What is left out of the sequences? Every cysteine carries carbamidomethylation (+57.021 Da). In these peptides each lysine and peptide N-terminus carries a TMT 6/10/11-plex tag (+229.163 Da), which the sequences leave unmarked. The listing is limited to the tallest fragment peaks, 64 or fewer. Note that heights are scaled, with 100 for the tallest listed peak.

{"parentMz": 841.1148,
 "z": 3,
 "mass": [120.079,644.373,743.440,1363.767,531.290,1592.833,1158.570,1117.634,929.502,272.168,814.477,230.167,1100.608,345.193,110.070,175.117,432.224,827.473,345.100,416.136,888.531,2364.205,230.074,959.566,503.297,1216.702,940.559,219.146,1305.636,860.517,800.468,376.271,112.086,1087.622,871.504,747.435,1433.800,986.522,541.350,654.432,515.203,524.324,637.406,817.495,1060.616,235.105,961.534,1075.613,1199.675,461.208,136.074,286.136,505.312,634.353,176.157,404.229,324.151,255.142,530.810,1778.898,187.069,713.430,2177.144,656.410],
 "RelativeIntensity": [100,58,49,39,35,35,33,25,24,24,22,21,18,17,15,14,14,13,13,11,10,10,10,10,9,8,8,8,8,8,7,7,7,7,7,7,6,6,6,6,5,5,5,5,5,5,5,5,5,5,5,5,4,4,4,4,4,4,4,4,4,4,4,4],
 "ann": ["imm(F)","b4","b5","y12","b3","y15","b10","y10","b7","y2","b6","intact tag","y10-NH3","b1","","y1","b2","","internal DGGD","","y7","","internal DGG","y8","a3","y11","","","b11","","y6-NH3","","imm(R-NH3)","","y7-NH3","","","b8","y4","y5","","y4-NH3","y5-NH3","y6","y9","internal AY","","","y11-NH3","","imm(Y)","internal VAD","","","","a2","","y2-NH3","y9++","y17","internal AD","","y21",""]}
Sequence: DSVIVADGGDFVGTAAYILRPR
Confidence: 90%
Molecular formula: C110[13C]4H182N29[15N]O34 | Theoretical neutral mass: 2520.3539 Da | Share of listed intensity explained: 83% | Cleavages seen: 19 of 21 | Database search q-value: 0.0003 | From protein: 2-hydroxyacyl-CoA lyase 2 (NEMVEDRAFT_v1g131401, A7STP8) | Residues: 416-437 | Taxon: Nematostella vectensis | Observed mass: 2520.323 Da | Stretches of unproven order: G9-D10, L19-R20

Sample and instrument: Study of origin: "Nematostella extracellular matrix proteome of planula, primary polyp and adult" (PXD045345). The sample was taken from Nematostella vectensis. Recorded for this sample: material: decellularized mesoglea (extracellular matrix). Digestion protease: trypsin. The instrument in this experiment was Q Exactive.